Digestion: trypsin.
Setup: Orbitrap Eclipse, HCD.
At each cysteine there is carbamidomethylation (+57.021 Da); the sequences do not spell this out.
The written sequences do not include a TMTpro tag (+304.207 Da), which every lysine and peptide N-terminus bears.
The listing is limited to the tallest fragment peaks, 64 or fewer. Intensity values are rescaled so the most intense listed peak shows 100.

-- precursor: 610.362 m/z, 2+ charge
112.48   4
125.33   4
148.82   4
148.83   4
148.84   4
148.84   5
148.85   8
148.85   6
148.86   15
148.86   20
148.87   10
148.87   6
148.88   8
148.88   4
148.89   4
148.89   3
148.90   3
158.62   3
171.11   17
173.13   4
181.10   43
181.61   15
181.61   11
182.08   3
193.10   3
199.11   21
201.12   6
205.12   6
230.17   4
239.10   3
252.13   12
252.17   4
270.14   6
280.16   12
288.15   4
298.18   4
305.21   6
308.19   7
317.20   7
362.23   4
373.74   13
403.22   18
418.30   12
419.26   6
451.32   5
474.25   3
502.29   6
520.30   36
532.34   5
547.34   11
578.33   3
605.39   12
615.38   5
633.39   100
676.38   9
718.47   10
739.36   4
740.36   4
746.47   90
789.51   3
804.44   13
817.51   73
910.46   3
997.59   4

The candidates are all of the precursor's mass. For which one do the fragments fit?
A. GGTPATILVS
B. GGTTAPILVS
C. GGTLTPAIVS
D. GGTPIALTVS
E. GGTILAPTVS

E (GGTILAPTVS).

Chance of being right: 0.99
Assigned peaks:
m/z 171.11: int. PT-CO
m/z 173.13: int. TV-CO
m/z 181.10: int. PT-H2O
m/z 199.11: int. PT
m/z 201.12: int. TV
m/z 205.12: y2
m/z 252.13: int. APT-H2O
m/z 270.14: int. APT
m/z 280.16: int. PTV-H2O
m/z 288.15: y3-H2O
m/z 298.18: int. PTV
m/z 305.21: cleaved tag
m/z 362.23: b1
m/z 403.22: y4
m/z 419.26: b2
m/z 474.25: y5
m/z 502.29: b3-H2O
m/z 520.30: b3
m/z 605.39: a4
m/z 615.38: b4-H2O
m/z 633.39: b4
m/z 718.47: a5
m/z 746.47: b5
m/z 789.51: a6
m/z 817.51: b6
m/z 997.59: b8-H2O